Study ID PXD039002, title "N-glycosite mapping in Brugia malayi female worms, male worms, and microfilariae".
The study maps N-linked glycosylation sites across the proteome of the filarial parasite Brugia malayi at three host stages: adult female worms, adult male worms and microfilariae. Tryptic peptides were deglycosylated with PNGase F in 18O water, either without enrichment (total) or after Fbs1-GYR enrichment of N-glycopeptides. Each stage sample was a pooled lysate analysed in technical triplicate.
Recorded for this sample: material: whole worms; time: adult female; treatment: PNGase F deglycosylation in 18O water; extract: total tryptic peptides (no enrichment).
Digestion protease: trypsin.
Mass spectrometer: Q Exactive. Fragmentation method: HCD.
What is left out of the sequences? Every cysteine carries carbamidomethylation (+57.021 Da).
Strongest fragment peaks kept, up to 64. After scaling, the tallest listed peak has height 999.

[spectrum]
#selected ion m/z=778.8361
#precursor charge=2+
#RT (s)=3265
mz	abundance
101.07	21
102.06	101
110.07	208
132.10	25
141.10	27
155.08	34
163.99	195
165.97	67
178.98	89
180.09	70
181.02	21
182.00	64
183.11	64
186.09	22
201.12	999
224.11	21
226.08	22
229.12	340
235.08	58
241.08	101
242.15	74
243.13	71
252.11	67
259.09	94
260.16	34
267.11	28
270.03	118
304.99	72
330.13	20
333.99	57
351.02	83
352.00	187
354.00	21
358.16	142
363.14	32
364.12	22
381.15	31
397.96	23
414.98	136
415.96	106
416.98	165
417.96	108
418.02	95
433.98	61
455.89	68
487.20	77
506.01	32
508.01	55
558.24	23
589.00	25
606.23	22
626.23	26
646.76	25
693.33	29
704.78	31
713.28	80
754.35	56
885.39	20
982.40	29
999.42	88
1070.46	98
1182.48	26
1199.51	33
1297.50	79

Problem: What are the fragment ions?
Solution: y1 +L 132.10, y2 +Q 260.16, y6 754.35, y7 +M 885.39, y8 +N 999.42, y9 +A 1070.46, y10 +E 1199.51, b2 +DL 229.12, b3 +E 358.16, b4 +E 487.20, b5 +A 558.24, b11 1297.50, b12(2+) +Q 713.28, y2-H2O 242.15, y2-NH3 243.13, y8-NH3 982.40, y10-NH3 1182.48, b12-NH3(2+) 704.78, a2 201.12, int AN 186.09, int NH-CO 224.11, int EE-H2O 241.08, int NH 252.11, int EE 259.09, int HE 267.11, int EEA 330.13, int NHE-H2O 363.14, int NHE 381.15, Imm-Q 101.07, Imm-E 102.06, Imm-H 110.07

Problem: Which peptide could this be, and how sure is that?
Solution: DLEEANMNHENQL (99%)

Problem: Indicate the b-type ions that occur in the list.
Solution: b2, b3, b4, b5, b11 and b12.

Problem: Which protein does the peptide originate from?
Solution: Myosin heavy chain (Q04009), residues 1184 to 1196; number of other genes with the same peptide: 2.

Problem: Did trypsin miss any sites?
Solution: No missed sites.

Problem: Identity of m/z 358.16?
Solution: The signal at m/z 358.16 is annotated b3: the first 3 residues (DLE), charge 1+.